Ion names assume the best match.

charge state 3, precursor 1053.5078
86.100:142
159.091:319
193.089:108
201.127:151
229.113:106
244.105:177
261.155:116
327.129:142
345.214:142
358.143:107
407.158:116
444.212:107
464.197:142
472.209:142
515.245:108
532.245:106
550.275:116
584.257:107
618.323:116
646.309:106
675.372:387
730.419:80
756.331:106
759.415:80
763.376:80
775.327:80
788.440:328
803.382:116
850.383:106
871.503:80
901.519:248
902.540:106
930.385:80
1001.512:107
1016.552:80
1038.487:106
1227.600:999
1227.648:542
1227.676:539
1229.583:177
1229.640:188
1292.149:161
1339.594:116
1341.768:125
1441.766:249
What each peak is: 675.372 y6 | 788.440 y7 +I | 901.519 y8 +L | 1016.552 y9 +D | 1227.648 y11 +PN | 1441.766 y13 +TI | 464.197 b4 | 850.383 b8 | 327.129 int(PND) | 159.091 W immonium
Likeliest peptide: GYWGLDASAQTTSHELTIPNDLIGC(cam)IIGR (0.90)
PTMs: carbamidomethylation on C25 | Formula: C138H216N38O45S | Explained intensity: 32% | Bond coverage: 8 of 28 | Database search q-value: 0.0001 | Protein's organism: Homo sapiens | Observed mass: 3157.502 Da | Residues the ladder does not order: G1-G4, L5-S8, A9-L16, T17-I18, P19-N20, G24-R29

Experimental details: Taxon: Homo sapiens. Conditions of this sample: strain: 201B7 induced pluripotent stem cell line (passage 32); material: cell lysate tryptic digest. Protein cleavage by trypsin. The mass spectrometer used for acquisition was TripleTOF 5600.